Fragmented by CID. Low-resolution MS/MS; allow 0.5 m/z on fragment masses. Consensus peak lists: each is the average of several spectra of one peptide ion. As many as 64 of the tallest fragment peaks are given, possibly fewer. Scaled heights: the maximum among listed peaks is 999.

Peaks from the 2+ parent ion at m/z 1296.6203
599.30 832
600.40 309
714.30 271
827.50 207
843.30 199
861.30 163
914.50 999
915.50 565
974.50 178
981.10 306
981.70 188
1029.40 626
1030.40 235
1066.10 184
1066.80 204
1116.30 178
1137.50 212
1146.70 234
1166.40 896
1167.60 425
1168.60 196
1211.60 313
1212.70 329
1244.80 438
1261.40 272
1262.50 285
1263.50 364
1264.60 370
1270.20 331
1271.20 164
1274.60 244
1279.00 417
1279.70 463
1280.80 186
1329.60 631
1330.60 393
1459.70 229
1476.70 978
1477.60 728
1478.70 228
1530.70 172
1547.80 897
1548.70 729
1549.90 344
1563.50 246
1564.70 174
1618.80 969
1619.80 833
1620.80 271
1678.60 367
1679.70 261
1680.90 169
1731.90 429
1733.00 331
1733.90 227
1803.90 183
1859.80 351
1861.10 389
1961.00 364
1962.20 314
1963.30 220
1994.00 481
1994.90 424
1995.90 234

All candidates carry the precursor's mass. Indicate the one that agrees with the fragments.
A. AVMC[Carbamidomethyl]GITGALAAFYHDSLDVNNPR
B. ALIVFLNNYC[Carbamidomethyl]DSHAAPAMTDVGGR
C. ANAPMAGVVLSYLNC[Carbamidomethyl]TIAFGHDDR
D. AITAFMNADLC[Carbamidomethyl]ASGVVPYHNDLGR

The peptide is AVMC[Carbamidomethyl]GITGALAAFYHDSLDVNNPR (A). Totals of matched b and y ions: 24 for A, 4 for B, 4 for C and 3 for D.

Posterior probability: 99%
Matched peaks: y5 (599.30) | y5 isotope (600.40) | y6 (714.30) | y7 (827.50) | b9-18 (843.30) | b9 (861.30) | y8 (914.50) | y8 isotope (915.50) | b10 (974.50) | y18^2 (981.10) | y9 (1029.40) | y9 isotope (1030.40) | y20^2 (1066.10) | y22^2 (1211.60) | y23^2 (1261.40) | b13 (1263.50) | y11 (1329.60) | y11 isotope (1330.60) | y12-17 (1459.70) | y12 (1476.70) | y12 isotope (1477.60) | y13-17 (1530.70) | y13 (1547.80) | y13 isotope (1548.70) | y14 (1618.80) | y14 isotope (1619.80) | y15 (1731.90) | y15 isotope (1733.00) | y17 (1859.80) | y18 (1961.00) | y18 isotope (1962.20) | b19 (1994.00) | b19 isotope (1994.90)